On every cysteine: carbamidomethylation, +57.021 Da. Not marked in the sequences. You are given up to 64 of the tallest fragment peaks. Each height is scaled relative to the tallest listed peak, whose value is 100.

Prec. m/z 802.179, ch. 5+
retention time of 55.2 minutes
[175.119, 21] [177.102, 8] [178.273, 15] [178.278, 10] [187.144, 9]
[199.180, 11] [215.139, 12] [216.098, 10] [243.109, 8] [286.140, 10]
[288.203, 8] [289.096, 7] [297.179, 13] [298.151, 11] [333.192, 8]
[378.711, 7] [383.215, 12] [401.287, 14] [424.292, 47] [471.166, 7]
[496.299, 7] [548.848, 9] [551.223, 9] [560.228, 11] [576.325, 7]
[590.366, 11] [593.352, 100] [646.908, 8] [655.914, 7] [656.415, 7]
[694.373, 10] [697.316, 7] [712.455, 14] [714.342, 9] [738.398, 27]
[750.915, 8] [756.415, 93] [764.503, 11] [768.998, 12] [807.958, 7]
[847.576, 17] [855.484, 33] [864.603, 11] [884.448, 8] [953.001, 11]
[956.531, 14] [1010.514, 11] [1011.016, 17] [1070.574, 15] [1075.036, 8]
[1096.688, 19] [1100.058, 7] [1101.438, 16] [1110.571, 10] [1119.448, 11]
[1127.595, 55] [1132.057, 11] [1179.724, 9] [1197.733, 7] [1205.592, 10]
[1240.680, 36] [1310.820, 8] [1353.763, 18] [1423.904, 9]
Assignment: VGEVGGNTLGFYDCQFNEDGSM(+15.99)IIAHAFHGALHLWK (0.90)
Monoisotopic mass: 4005.8567 Da | Explained intensity: 14% | Backbone bonds with an ion: 11 of 35 | Measured neutral mass: 4005.859 Da | Order not fixed by the main ion series: V1-E3, V4-T8, L9-G10, F11-Q15, G20-I23, A25-L34, W35-K36
Ion assignments:
[175.119, 21] [unassigned] [177.102, 8] [unassigned] [178.273, 15] [unassigned] [178.278, 10] [unassigned] [187.144, 9] [unassigned]
[199.180, 11] [unassigned] [215.139, 12] [unassigned] [216.098, 10] [unassigned] [243.109, 8] [unassigned] [286.140, 10] [b3]
[288.203, 8] [unassigned] [289.096, 7] [unassigned] [297.179, 13] [unassigned] [298.151, 11] [unassigned] [333.192, 8] [y2]
[378.711, 7] [unassigned] [383.215, 12] [unassigned] [401.287, 14] [unassigned] [424.292, 47] [unassigned] [471.166, 7] [unassigned]
[496.299, 7] [unassigned] [548.848, 9] [unassigned] [551.223, 9] [unassigned] [560.228, 11] [unassigned] [576.325, 7] [unassigned]
[590.366, 11] [unassigned] [593.352, 100] [unassigned] [646.908, 8] [unassigned] [655.914, 7] [unassigned] [656.415, 7] [unassigned]
[694.373, 10] [y12++] [697.316, 7] [b8-NH3] [712.455, 14] [unassigned] [714.342, 9] [b8] [738.398, 27] [unassigned]
[750.915, 8] [y13++] [756.415, 93] [unassigned] [764.503, 11] [unassigned] [768.998, 12] [unassigned] [807.958, 7] [unassigned]
[847.576, 17] [unassigned] [855.484, 33] [unassigned] [864.603, 11] [unassigned] [884.448, 8] [b10] [953.001, 11] [y17++]
[956.531, 14] [unassigned] [1010.514, 11] [y18++] [1011.016, 17] [y18++ 13C] [1070.574, 15] [unassigned] [1075.036, 8] [y19++]
[1096.688, 19] [unassigned] [1100.058, 7] [y20-CH4SO++] [1101.438, 16] [unassigned] [1110.571, 10] [unassigned] [1119.448, 11] [unassigned]
[1127.595, 55] [unassigned] [1132.057, 11] [y20++] [1179.724, 9] [unassigned] [1197.733, 7] [unassigned] [1205.592, 10] [y21++]
[1240.680, 36] [unassigned] [1310.820, 8] [unassigned] [1353.763, 18] [unassigned] [1423.904, 9] [unassigned]

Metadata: Protein cleavage by trypsin. Instrument of acquisition: Orbitrap Fusion Lumos.